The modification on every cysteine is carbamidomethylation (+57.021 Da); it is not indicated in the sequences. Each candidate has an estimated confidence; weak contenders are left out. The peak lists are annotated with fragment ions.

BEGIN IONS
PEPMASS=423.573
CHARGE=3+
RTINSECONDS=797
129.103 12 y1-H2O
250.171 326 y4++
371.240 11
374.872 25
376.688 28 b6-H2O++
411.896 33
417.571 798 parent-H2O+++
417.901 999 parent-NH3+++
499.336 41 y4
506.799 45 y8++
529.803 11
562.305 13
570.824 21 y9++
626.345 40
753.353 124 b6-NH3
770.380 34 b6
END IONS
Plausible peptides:
- QQLERDPRVK	probable
PTMs: none
Calculated monoisotopic mass: 1267.6997 Da
Explained intensity: 95%
Neutral mass: 1267.697 Da
Order taken from the database: L3-D6, P7-K10

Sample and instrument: How were the ions fragmented? By HCD. Source: synthetic peptides.